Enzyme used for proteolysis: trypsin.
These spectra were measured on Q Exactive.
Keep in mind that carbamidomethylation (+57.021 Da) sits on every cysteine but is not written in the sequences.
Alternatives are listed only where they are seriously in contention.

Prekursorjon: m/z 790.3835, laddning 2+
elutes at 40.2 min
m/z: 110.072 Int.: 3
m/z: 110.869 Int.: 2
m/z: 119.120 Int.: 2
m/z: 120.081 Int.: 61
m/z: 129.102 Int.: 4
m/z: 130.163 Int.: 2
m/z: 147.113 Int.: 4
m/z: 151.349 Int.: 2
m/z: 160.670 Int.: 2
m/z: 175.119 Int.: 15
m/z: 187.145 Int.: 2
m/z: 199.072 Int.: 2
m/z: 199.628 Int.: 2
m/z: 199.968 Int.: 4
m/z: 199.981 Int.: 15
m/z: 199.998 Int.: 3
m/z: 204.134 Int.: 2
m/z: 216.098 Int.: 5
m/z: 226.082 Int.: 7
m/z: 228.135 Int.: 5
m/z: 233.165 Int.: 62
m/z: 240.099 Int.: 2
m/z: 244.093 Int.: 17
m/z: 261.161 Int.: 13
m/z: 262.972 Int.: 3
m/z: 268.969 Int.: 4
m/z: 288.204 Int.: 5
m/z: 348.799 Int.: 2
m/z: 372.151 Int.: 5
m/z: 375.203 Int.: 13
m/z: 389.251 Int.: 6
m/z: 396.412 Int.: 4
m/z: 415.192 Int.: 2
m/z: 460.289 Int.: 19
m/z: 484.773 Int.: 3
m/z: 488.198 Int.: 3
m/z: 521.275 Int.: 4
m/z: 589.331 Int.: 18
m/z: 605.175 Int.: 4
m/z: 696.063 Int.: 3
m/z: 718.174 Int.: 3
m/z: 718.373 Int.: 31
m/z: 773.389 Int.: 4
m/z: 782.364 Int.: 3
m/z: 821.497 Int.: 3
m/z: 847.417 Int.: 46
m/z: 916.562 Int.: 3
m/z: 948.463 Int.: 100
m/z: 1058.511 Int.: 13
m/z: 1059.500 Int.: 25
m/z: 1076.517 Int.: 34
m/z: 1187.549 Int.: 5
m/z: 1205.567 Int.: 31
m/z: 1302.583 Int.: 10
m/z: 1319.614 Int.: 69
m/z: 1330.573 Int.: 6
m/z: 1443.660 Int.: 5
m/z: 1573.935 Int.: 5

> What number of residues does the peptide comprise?
The peptide has 13 residues.

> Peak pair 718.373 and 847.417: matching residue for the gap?
The spacing of 129.044 matches glutamate (E), whose residue mass is 129.043.

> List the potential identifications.
FINEQTEEEATLR
Probability: 0.99

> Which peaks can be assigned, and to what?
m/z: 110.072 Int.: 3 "unknown"
m/z: 110.869 Int.: 2 "unknown"
m/z: 119.120 Int.: 2 "unknown"
m/z: 120.081 Int.: 61 "Imm-F"
m/z: 129.102 Int.: 4 "unknown"
m/z: 130.163 Int.: 2 "unknown"
m/z: 147.113 Int.: 4 "unknown"
m/z: 151.349 Int.: 2 "unknown"
m/z: 160.670 Int.: 2 "unknown"
m/z: 175.119 Int.: 15 "y1"
m/z: 187.145 Int.: 2 "unknown"
m/z: 199.072 Int.: 2 "unknown"
m/z: 199.628 Int.: 2 "unknown"
m/z: 199.968 Int.: 4 "unknown"
m/z: 199.981 Int.: 15 "unknown"
m/z: 199.998 Int.: 3 "unknown"
m/z: 204.134 Int.: 2 "unknown"
m/z: 216.098 Int.: 5 "NE-CO internal"
m/z: 226.082 Int.: 7 "NE-H2O internal"
m/z: 228.135 Int.: 5 "IN internal"
m/z: 233.165 Int.: 62 "a2"
m/z: 240.099 Int.: 2 "unknown"
m/z: 244.093 Int.: 17 "NE internal"
m/z: 261.161 Int.: 13 "b2"
m/z: 262.972 Int.: 3 "unknown"
m/z: 268.969 Int.: 4 "unknown"
m/z: 288.204 Int.: 5 "y2"
m/z: 348.799 Int.: 2 "unknown"
m/z: 372.151 Int.: 5 "NEQ internal"
m/z: 375.203 Int.: 13 "b3"
m/z: 389.251 Int.: 6 "y3"
m/z: 396.412 Int.: 4 "unknown"
m/z: 415.192 Int.: 2 "unknown"
m/z: 460.289 Int.: 19 "y4"
m/z: 484.773 Int.: 3 "unknown"
m/z: 488.198 Int.: 3 "EQTE internal"
m/z: 521.275 Int.: 4 "unknown"
m/z: 589.331 Int.: 18 "y5"
m/z: 605.175 Int.: 4 "unknown"
m/z: 696.063 Int.: 3 "unknown"
m/z: 718.174 Int.: 3 "unknown"
m/z: 718.373 Int.: 31 "y6"
m/z: 773.389 Int.: 4 "unknown"
m/z: 782.364 Int.: 3 "unknown"
m/z: 821.497 Int.: 3 "unknown"
m/z: 847.417 Int.: 46 "y7"
m/z: 916.562 Int.: 3 "unknown"
m/z: 948.463 Int.: 100 "y8"
m/z: 1058.511 Int.: 13 "y9-H2O"
m/z: 1059.500 Int.: 25 "y9-NH3"
m/z: 1076.517 Int.: 34 "y9"
m/z: 1187.549 Int.: 5 "y10-H2O"
m/z: 1205.567 Int.: 31 "y10"
m/z: 1302.583 Int.: 10 "y11-NH3"
m/z: 1319.614 Int.: 69 "y11"
m/z: 1330.573 Int.: 6 "unknown"
m/z: 1443.660 Int.: 5 "unknown"
m/z: 1573.935 Int.: 5 "unknown"

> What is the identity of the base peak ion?
For m/z 948.463, the assignment is y8: the last 8 residues (TEEEATLR), charge 1+.

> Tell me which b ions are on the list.
b2 and b3.

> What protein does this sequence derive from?
Ferritin (ftnA, A0A0B7GY71, Treponema phagedenis), residues 123 to 135.